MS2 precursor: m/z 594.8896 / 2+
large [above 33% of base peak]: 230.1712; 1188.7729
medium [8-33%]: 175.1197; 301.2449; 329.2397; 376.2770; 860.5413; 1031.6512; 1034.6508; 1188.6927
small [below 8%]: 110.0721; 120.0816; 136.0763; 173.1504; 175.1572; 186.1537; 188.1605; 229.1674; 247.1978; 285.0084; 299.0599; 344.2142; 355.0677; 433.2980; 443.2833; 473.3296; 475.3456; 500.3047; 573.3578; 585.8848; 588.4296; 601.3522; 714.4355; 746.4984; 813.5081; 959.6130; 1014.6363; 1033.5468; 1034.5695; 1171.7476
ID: [TMT6plex]-VNGTLVK[TMT6plex]
Estimated confidence: 99%
Modifications: a TMT 6/10/11-plex tag on the N-terminus and a TMT 6/10/11-plex tag on K7; Calculated mass: 1187.7644 Da; Mass error: +0.2 ppm; Backbone bonds with an ion: 6 of 6; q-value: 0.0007; Stretches of unproven order: none
Ions assigned:
m/z 1188.7729: parent
m/z 230.1712: intact tag
m/z 376.2770: y1
m/z 860.5413: y6
m/z 301.2449: a1
m/z 329.2397: b1
m/z 714.4355: b5
m/z 475.3456: y2
m/z 813.5081: b6
m/z 601.3522: b4
m/z 443.2833: b2
m/z 746.4984: y5
m/z 588.4296: y3
m/z 585.8848: parent-H2O++
m/z 500.3047: b3
m/z 573.3578: a4

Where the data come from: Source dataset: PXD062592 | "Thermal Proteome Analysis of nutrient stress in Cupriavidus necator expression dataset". Biological source: Cupriavidus necator H16. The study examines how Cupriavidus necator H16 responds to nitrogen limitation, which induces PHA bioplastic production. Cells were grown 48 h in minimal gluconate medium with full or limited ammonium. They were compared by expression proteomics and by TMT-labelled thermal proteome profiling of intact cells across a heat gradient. Experimental condition: strain: H16; material: cells. The proteins were cleaved with trypsin. Instrument of acquisition: Q Exactive. Charge deconvolution was applied to those fragments whose charge was readable.